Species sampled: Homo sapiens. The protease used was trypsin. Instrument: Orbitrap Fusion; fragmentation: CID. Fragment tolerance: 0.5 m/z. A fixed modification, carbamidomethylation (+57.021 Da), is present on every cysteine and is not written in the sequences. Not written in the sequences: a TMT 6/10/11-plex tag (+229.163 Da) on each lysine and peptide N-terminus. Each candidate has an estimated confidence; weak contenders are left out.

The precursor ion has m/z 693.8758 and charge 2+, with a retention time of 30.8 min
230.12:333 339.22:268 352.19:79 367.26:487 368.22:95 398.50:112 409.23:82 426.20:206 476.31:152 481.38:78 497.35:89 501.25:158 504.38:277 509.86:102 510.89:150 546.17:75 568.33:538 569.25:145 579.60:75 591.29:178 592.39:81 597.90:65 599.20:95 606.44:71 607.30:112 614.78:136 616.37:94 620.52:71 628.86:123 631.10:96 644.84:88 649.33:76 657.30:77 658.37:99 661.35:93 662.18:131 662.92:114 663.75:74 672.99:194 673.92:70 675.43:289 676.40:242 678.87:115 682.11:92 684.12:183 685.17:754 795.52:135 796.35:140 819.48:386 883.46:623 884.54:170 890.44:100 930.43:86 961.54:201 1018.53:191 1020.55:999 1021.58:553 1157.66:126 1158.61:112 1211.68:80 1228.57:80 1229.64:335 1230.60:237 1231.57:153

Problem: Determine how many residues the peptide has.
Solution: Length: 11 residues.

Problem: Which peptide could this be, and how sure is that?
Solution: HHSVEAAGPPR [very strong]

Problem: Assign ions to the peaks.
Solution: 426.20 (y4) | 497.35 (y5) | 568.33 (y6) | 796.35 (y8) | 883.46 (y9) | 1020.55 (y10) | 510.89 (y10^2) | 367.26 (b1) | 504.38 (b2) | 591.29 (b3) | 819.48 (b5) | 890.44 (b6) | 961.54 (b7) | 481.38 (b7^2) | 1018.53 (b8) | 509.86 (b8^2) | 352.19 (y3-17) | 409.23 (y4-17) | 597.90 (b10-18^2) | 339.22 (a1) | 476.31 (a2) | 685.17 (prec-18^2) | 368.22 (b1 M+1) | 569.25 (y6 M+1) | 592.39 (b3 M+1) | 884.54 (y9 M+1) | 1021.58 (y10 M+1)

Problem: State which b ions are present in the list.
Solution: b1, b2, b3, b5, b6, b7 and b8.

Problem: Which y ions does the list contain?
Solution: y4, y5, y6, y8, y9 and y10.